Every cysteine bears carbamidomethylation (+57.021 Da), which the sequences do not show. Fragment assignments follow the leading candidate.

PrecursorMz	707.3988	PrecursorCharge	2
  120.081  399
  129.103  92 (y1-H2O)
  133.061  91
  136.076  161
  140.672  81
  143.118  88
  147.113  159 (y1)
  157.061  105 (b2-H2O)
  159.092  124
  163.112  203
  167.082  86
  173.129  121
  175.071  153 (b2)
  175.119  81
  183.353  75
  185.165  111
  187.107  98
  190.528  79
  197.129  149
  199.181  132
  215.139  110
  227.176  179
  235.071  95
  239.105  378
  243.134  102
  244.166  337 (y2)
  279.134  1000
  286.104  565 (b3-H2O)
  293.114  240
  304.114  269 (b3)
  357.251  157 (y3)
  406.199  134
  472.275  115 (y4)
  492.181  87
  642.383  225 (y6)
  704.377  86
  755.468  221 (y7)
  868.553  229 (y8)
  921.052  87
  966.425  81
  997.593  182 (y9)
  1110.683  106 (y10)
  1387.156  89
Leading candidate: SSEIEILAVDLPK
Estimated confidence: 0.99
Mods: none
Precursor mass error: +4.8 ppm
Intensity explained: 38%
Observed mass: 1412.783 Da

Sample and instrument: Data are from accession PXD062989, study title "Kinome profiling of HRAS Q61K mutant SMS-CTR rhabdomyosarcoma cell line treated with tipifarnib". Source organism: Homo sapiens. Recorded for this sample: strain: SMS-CTR; material: rhabdomyosarcoma cell line; genotype: HRAS Q61K mutant; extract: multiplexed kinase inhibitor bead enrichment. The digesting enzyme was trypsin. How were the spectra acquired? On Q Exactive HF, using HCD.